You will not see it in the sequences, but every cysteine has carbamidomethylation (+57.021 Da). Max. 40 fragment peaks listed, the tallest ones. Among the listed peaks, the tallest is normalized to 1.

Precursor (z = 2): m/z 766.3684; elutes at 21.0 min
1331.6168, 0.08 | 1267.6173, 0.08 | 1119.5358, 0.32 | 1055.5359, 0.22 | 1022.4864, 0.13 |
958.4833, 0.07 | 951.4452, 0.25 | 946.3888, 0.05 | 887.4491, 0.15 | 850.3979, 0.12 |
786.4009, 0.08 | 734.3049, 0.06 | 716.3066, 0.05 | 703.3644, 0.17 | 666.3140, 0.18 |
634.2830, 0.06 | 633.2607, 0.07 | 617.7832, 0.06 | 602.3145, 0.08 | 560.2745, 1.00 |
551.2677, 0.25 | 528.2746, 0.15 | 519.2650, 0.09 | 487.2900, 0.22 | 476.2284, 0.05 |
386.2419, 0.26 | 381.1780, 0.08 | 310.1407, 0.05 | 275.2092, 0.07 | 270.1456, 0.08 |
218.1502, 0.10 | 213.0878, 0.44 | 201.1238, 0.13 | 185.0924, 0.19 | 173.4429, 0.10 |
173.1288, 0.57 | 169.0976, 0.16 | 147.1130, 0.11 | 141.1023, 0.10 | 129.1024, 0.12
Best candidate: TVPDPATM[+15.9949]TDTPAAK
Reliability: very high, 99%
Modifications: oxidation on M8 | Molecular formula: C64H106N16O25S | Precursor mass error: -0.9 ppm | Share of listed intensity explained: 93% | From protein: Ion-translocating oxidoreductase complex subunit B (rnfB, D5RF75) | Residues: 325-339 | Species: Fusobacterium nucleatum | Order not fixed by the main ion series: T1-V2, P12-A13
Fragment annotation: 147.1130 -> y1, 218.1502 -> y2, 386.2419 -> y4, 487.2900 -> y5, 602.3145 -> y6, 703.3644 -> y7, 850.3979 -> y8, 951.4452 -> y9, 476.2284 -> y9^2, 1022.4864 -> y10, 1119.5358 -> y11, 560.2745 -> y11^2, 617.7832 -> y12^2, 1331.6168 -> y13, 666.3140 -> y13^2, 201.1238 -> b2, 129.1024 -> y1-H2O, 786.4009 -> y8-CH4SO, 887.4491 -> y9-CH4SO, 958.4833 -> y10-CH4SO, 1055.5359 -> y11-CH4SO, 528.2746 -> y11-CH4SO^2, 551.2677 -> y11-H2O^2, 1267.6173 -> y13-CH4SO, 173.1288 -> a2, 141.1023 -> int PA-CO, 169.0976 -> int PA, 185.0924 -> int PD-CO, 213.0878 -> int PD, 270.1456 -> int PAT, 310.1407 -> int PDP, 381.1780 -> int PDPA, 633.2607 -> int PATM[+15.9949]TD

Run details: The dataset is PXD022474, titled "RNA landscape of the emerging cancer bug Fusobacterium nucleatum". Organism: Fusobacterium nucleatum subsp. nucleatum ATCC 23726. The study maps the RNA landscape of Fusobacterium nucleatum and tests the regulatory sRNA FoxI by proteomics. Total protein or outer membrane fractions were analysed from bacteria carrying an empty vector, a FoxI overexpression plasmid, or a plasmid expressing the mutant FoxI-3C, with a gel region of interest analysed. Experimental condition: strain: ATCC 23726. Protease for the digest: trypsin. These are HCD spectra acquired on Orbitrap Fusion.